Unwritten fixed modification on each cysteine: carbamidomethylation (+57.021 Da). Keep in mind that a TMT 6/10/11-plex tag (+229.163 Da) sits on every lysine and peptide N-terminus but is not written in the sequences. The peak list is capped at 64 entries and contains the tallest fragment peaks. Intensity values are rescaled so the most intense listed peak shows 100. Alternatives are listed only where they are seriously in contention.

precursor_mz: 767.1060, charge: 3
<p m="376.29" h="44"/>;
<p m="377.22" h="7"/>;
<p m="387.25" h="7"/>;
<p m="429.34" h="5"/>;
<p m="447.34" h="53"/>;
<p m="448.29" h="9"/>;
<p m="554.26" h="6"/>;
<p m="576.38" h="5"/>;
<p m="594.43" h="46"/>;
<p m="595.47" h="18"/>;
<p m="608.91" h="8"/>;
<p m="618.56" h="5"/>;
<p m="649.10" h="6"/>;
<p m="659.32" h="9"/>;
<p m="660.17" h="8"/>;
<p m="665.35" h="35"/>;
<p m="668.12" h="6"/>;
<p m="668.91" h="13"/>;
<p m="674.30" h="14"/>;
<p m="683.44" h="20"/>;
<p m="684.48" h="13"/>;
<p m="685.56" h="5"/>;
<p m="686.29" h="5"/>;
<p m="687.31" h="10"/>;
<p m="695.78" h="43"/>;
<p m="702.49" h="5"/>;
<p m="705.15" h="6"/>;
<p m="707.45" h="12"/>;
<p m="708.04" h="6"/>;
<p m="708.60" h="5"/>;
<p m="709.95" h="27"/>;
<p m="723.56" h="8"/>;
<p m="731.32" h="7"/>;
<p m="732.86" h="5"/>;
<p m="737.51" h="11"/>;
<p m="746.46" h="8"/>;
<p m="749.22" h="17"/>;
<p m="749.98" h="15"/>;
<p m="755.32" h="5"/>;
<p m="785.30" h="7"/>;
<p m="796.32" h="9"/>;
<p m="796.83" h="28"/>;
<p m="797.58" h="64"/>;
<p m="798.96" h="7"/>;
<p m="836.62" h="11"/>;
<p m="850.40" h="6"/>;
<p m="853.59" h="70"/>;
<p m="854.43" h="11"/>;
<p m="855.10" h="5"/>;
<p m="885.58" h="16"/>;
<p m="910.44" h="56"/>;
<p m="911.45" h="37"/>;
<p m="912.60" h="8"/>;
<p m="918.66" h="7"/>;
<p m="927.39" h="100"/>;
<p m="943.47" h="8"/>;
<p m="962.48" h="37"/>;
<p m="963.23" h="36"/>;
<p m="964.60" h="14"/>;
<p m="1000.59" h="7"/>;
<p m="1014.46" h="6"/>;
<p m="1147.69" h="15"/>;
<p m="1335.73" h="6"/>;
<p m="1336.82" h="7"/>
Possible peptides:
1) NPNLEIPNTLQELFAK | confident, 99%
Elemental formula: C99[13C]8H173N23[15N]2O30
Precursor mass error: -1.2 ppm
Intensity explained: 55%
Backbone bonds with an ion: 7 of 15
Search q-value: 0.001
Observed mass: 2298.296 Da
Assignments: 376.29 (y1); 377.22 (y1 13C); 429.34 (y2-H2O); 447.34 (y2); 448.29 (y2 13C); 576.38 (y3-H2O); 594.43 (y3); 595.47 (y3 13C); 659.32 (b10-H2O++); 695.78 (y10++); 707.45 (y4); 723.56 (b11-H2O++); 796.83 (b12++); 836.62 (y5); 853.59 (b13++); 910.44 (b6); 911.45 (b6 13C); 927.39 (b14++); 962.48 (b15++); 964.60 (y6); 1335.73 (b10)

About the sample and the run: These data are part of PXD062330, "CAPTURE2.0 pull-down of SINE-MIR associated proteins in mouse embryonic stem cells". Biological source: Mus musculus. Experimental condition: strain: embryonic stem cells; material: cells; extract: CAPTURE2.0 biotin pull-down (biotinylated dCas9 with MIR-targeting sgRNAs). Enzymatic digestion was performed using trypsin. Note that the data were acquired on Orbitrap Eclipse with CID fragmentation. Fragment m/z values are accurate only to about 0.5.